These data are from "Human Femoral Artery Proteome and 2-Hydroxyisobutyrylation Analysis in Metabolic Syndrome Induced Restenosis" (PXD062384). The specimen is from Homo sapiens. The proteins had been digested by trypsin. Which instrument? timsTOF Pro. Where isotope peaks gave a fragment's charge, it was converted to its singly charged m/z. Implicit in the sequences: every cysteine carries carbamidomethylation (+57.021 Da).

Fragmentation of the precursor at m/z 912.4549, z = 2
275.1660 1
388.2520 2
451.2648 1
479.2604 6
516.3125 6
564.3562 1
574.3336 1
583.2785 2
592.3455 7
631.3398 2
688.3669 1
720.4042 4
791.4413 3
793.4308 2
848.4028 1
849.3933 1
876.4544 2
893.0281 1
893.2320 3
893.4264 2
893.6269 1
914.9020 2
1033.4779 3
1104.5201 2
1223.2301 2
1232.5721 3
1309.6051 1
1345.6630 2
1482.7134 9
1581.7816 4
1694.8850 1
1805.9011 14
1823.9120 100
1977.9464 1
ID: EIVHIQAGQCGN[Deamidated]QIGAK (50%); or EIVHLQAGQCGN[Deamidated]QIGAK (50%)
Neutral mass: 1822.895 Da
Annotation (top candidate): 1823.9120 (precursor); 1482.7134 (y(14)); 592.3455 (b(5)); 516.3125 (y(5)); 479.2604 (b(4)); 1581.7816 (y(15)); 720.4042 (b(6)); 1232.5721 (y(12)); 1033.4779 (y(10)); 791.4413 (b(7)); 388.2520 (y(4)); 1104.5201 (y(11)); 631.3398 (y(6)); 1345.6630 (y(13)); 275.1660 (y(3)); 848.4028 (y(8)); 1694.8850 (y(16)); 451.2648 (a(4)); 688.3669 (y(7)); 574.3336 (b(5)-H2O)